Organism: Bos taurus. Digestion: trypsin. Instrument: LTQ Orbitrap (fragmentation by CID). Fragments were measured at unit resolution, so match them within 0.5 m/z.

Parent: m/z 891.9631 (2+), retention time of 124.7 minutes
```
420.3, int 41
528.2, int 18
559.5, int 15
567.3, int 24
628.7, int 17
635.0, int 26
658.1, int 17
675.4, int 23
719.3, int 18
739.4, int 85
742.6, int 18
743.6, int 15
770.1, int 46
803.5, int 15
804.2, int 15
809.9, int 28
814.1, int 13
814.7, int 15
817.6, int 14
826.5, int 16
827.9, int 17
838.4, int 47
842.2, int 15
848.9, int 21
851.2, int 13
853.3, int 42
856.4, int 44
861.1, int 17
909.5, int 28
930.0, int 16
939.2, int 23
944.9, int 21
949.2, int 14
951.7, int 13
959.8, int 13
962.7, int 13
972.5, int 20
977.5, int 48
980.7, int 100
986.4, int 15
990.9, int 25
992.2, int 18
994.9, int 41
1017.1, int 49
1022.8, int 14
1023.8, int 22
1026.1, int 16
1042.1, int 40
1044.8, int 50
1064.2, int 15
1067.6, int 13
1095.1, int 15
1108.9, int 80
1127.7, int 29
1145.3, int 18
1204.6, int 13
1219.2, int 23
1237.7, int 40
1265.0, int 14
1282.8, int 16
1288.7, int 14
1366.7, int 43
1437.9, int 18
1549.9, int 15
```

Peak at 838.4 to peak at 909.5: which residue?
That is a gap of 71.1, so it matches alanine (A) (residue mass 71.0).

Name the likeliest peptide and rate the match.
MLTAEEKAAVTAFWSK
Chance of being right: 0.99

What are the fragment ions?
y3	420.3
b5-H2O	528.2
y4	567.3
b6	675.4
y6	739.4
y14++	770.1
b7	803.5
y15++	826.5
y7	838.4
y8	909.5
y9	980.7
b11-H2O	1127.7
y11	1237.7
y12	1366.7
y13	1437.9
b14	1549.9